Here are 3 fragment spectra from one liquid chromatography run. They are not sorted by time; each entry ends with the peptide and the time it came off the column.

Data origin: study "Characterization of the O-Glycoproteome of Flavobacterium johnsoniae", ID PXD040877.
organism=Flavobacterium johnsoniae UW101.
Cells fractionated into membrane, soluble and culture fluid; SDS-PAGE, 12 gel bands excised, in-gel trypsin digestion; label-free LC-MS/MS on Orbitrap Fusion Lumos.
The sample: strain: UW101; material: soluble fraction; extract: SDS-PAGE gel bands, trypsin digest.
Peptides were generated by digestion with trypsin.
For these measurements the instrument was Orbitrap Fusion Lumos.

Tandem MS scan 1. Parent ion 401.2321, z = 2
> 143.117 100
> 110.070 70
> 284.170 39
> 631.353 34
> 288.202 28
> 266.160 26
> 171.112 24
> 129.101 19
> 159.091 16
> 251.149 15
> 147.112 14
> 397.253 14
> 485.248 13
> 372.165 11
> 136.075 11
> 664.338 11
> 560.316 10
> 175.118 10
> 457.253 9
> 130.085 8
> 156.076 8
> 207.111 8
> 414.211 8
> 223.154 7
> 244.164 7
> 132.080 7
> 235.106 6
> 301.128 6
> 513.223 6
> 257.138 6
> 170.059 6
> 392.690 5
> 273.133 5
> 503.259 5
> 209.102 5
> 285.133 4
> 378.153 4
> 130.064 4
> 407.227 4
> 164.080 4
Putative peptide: AVAYLHK
ID confidence: 0.99
Other contenders: none close
Peak labels:
y1: 147.11
y2: 284.17
y3: 397.25
y4: 560.32
y5: 631.35
b2: 171.11
y1-H2O: 129.10
y1-NH3: 130.09
y2-H2O: 266.16
a2: 143.12
int. AY-CO: 207.11
int. LH-CO: 223.15
int. AY: 235.11
int. LH: 251.15
int. YLH: 414.21
int. AYLH: 485.25
imm. H: 110.07
imm. Y: 136.08
RT: 20.6 min

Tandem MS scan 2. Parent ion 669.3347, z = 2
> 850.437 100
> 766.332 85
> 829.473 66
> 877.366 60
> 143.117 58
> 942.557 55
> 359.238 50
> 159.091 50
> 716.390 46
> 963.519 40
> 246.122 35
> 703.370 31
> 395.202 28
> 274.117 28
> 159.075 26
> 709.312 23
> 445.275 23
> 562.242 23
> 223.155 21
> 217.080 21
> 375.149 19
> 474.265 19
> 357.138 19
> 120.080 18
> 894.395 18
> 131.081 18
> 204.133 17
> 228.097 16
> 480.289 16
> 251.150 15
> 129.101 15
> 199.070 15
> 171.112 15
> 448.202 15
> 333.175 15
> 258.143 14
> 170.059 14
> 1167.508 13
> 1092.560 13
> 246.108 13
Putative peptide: SASEIFTQN[Deamidated]ALR
ID confidence: 0.99
Other contenders: none close
Peak labels:
y3: 359.24
y4: 474.27
y6: 703.37
y7: 850.44
y8: 963.52
y9: 1092.56
b2: 159.08
b3: 246.11
b4: 375.15
b3-H2O: 228.10
b4-H2O: 357.14
a2: 131.08
imm. F: 120.08
RT: 32.6 min

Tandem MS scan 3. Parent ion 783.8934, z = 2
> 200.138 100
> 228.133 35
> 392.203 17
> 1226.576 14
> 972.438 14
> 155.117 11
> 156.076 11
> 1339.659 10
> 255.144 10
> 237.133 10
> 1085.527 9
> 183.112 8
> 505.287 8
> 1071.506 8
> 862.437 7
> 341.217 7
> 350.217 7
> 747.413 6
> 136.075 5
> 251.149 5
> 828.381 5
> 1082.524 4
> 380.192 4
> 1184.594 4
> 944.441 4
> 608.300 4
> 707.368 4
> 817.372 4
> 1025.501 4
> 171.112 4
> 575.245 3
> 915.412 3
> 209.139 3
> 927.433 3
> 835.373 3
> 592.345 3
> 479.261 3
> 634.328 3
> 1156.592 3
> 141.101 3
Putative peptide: NILGSGYDLELHVH
ID confidence: 0.99
Other contenders: none close
Peak labels:
y1: 156.08
y2: 255.14
y3: 392.20
y4: 505.29
y5: 634.33
y6: 747.41
y7: 862.44
y8: 1025.50
y9: 1082.52
y11: 1226.58
y12: 1339.66
b2: 228.13
b3: 341.22
y2-H2O: 237.13
a2: 200.14
int. LG: 171.11
int. LH: 251.15
int. LHV: 350.22
int. ELH: 380.19
int. ELHV: 479.26
imm. Y: 136.08
RT: 35.5 min